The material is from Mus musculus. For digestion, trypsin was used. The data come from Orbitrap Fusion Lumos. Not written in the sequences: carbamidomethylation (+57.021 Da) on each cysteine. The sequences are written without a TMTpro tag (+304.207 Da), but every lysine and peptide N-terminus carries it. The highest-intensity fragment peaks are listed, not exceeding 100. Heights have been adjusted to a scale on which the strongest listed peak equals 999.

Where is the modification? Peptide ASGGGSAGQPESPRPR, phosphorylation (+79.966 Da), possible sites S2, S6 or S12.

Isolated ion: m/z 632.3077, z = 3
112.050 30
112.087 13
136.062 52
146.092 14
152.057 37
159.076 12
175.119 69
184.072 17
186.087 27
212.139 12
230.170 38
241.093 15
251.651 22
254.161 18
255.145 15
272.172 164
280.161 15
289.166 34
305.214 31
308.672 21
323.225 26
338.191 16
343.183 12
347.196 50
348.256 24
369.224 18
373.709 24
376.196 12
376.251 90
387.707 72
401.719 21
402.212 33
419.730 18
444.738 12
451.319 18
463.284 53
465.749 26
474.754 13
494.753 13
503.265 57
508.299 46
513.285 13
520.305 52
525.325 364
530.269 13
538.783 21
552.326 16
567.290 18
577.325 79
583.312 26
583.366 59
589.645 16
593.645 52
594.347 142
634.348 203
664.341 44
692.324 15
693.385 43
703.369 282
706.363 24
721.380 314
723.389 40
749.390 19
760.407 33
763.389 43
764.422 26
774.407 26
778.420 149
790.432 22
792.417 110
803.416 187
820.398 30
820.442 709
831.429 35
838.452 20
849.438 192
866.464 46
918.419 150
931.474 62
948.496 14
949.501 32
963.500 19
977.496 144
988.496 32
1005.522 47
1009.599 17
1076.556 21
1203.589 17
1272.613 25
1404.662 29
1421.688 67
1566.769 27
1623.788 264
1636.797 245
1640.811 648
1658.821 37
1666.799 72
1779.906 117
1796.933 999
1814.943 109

The position is S12, as in ASGGGSAGQPES(+79.97)PRPR. Checked against b6 at 721.380, b8 at 849.438 and y7 at 918.419: S12 fits, no fit for S6. Evidence: b5 at 634.348, b6 at 721.380 and b8 at 849.438. Fits S12. Does not fit S2.

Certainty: 0.99
Explained peaks: 820.442 [y7-H3PO4]; 525.325 [y4]; 721.380 [b6]; 703.369 [b6-H2O]; 634.348 [b5]; 849.438 [b8]; 272.172 [y2]; 918.419 [y7]; 977.496 [b9]; 594.347 [y5-H3PO4]; 792.417 [b7]; 376.251 [b1]; 577.325 [b4]; 175.119 [y1]; 1421.688 [y15-H3PO4]; 503.265 [y9-H3PO4²⁺]; 463.284 [b2]; 520.305 [b3]; 1005.522 [y9-H3PO4]; 508.299 [y4-NH3]; 763.389 [b14-H3PO4²⁺]; 693.385 [a6]; 723.389 [y6-H3PO4]; 831.429 [b8-H2O]; 949.501 [a9]; 305.214 [intact tag]; 186.087 [int(GQ)]; 764.422 [a7]; 774.407 [b7-H2O]; 1272.613 [b12-H3PO4]; 348.256 [a1]; 538.783 [y10-H3PO4²⁺]; 1076.556 [y10-H3PO4]; 254.161 [y2-H2O]; 1203.589 [b11]; 255.145 [y2-NH3]; 692.324 [y5]; 948.496 [y8-H3PO4]; 112.087 [Imm-R-NH3]; 474.754 [y8-H3PO4²⁺]; 159.076 [int(SA)]